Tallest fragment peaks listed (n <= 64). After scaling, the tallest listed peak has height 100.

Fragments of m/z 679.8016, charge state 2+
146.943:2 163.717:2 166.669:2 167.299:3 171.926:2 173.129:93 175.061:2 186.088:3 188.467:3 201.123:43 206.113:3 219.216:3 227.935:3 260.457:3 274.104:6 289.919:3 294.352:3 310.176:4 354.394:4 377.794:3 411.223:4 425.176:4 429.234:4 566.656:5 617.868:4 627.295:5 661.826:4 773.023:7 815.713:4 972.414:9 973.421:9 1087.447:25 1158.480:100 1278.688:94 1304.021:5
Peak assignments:
m/z 1158.48: y10
m/z 173.13: a2
m/z 201.12: b2
m/z 1087.45: y9
m/z 973.42: y8 isotope
m/z 972.41: y8
m/z 274.10: int ADS
m/z 627.30: y5
m/z 310.18: y2
m/z 411.22: y3
Sequences that fit:
1) SIADSEESETYK | 99%
Mods: none
Elemental formula: C56H87N13O26
Calculated mass: 1357.5885 Da
Matched intensity: 63%
Bond coverage: 6 of 11
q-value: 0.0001
Protein: Replication termination factor 2 (Rtf2, Q99K95)
Protein positions: 269-280
Neutral mass: 1357.589 Da
Order taken from the database: S1-I2, S5-E7, S8-E9, Y11-K12

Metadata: Source organism: Mus musculus. Recorded for this sample: material: RNA pull-down eluate from differentiated neuronal cell lysate; extract: desthiobiotinylated RNA affinity purification. Digestion: trypsin. What were the spectra measured on? Q Exactive HF. The peak lists were processed by MaxQuant, which moves fragments of known charge to their 1+ m/z.